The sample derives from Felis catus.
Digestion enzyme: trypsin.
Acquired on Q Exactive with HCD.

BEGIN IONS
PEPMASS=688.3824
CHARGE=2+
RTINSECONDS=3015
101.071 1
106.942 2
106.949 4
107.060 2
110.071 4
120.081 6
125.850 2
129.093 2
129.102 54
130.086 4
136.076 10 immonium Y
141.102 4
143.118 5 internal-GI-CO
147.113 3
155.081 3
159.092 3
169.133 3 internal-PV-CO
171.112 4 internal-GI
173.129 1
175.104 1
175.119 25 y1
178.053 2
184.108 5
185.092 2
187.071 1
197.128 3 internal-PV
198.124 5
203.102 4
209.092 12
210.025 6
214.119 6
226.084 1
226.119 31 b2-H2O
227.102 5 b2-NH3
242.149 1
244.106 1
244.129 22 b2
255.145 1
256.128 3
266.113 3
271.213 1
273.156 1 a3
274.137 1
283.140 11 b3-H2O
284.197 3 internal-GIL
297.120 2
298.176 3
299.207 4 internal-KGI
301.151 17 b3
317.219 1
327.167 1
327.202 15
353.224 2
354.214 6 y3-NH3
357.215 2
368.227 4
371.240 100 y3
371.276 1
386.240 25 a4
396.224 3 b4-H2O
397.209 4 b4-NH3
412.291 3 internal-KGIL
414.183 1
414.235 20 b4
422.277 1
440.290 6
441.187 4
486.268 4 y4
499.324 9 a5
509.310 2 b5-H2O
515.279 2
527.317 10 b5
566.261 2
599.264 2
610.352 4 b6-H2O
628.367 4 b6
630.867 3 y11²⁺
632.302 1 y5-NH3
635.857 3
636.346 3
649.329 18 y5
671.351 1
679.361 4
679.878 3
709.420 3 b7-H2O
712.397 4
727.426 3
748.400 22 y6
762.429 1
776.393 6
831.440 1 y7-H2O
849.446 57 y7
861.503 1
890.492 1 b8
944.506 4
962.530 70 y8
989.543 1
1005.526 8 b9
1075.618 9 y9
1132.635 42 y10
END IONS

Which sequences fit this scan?
DKGILTVYDPVR (99%)

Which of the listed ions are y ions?
y1, y3, y4, y5, y6, y7, y8, y9, y10 and y11.

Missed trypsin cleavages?
Count: 1. Location: after K2.

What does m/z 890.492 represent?
The peak at m/z 890.492 is b8: the first 8 residues (DKGILTVY), charge 1+.